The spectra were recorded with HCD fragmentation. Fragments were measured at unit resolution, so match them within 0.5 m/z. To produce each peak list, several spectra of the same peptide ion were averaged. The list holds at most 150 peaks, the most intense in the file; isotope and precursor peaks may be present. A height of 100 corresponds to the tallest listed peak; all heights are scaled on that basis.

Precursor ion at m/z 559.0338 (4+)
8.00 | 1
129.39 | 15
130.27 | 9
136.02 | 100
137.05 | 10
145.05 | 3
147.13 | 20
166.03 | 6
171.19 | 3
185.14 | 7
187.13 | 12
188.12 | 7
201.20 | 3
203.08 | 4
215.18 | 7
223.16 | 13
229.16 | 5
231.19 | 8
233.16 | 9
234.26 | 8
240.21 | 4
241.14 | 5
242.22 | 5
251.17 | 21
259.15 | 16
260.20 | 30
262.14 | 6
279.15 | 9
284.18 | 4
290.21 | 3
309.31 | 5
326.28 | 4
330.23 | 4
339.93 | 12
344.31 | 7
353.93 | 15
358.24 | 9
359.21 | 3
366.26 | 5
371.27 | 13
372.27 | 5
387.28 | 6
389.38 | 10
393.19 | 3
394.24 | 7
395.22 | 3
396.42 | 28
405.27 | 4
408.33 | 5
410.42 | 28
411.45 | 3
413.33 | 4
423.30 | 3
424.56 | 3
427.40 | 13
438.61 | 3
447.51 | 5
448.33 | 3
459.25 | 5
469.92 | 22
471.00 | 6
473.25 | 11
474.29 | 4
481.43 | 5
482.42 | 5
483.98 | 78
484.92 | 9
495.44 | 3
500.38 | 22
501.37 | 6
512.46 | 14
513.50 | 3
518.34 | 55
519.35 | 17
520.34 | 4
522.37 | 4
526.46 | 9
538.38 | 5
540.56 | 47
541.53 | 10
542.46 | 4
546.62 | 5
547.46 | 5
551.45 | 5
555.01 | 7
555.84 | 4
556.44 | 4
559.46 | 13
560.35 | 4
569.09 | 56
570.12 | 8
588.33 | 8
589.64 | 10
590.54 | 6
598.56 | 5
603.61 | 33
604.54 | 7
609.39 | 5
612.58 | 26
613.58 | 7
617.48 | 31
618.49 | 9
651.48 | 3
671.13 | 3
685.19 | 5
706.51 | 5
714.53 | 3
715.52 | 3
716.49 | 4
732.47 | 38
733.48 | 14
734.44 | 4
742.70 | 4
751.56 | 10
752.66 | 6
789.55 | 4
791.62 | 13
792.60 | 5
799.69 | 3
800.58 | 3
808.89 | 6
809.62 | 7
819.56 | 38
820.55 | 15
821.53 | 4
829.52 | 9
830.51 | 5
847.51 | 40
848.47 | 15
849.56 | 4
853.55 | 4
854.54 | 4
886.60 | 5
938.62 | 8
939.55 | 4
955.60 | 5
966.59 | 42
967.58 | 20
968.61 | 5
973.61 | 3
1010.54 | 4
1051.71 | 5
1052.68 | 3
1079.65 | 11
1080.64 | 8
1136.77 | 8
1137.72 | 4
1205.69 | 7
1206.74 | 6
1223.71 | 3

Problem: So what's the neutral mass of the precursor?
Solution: M = (m/z − 1.00728) × 4 = 2232.106 Da.

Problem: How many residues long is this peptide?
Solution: 19 residues long.

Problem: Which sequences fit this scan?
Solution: IHDRSPIFLGSYDDVEEIK
How sure: confident

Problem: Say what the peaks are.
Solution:
- 147.13: y1+
- 260.20: y2+
- 389.38: y3+
- 518.34: y4+
- 617.48: y5+
- 732.47: y6+
- 847.51: y7+
- 1010.54: y8+
- 251.17: b2+
- 366.26: b3+
- 522.37: b4+
- 609.39: b5+
- 706.51: b6+
- 353.93: b6++
- 819.56: b7+
- 410.42: b7++
- 966.59: b8+
- 483.98: b8++
- 1079.65: b9+
- 540.56: b9++
- 1136.77: b10+
- 569.09: b10++
- 1223.71: b11+
- 612.58: b11++
- 751.56: b13++
- 242.22: y2-H2O+
- 371.27: y3-H2O+
- 500.38: y4-H2O+
- 829.52: y7-H2O+
- 233.16: b2-H2O+
- 603.61: b11-H2O++
- 223.16: a2+
- 136.02: immonium Y
- 501.37: y4-H2O+ 13C
- 519.35: y4+ 13C
- 618.49: y5+ 13C
- 733.48: y6+ 13C
- 820.55: b7+ 13C
- 848.47: y7+ 13C
- 967.58: b8+ 13C
- 1080.64: b9+ 13C
- 1137.72: b10+ 13C

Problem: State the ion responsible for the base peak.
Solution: m/z 136.02, ion immonium Y, the immonium ion of tyrosine.

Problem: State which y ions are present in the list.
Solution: y1, y2, y3, y4, y5, y6, y7 and y8.

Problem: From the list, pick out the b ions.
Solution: b2, b3, b4, b5, b6, b7, b8, b9, b10, b11 and b13.

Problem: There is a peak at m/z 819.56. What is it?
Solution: That peak, m/z 819.56, is b7+: the first 7 residues (IHDRSPI), charge 1+.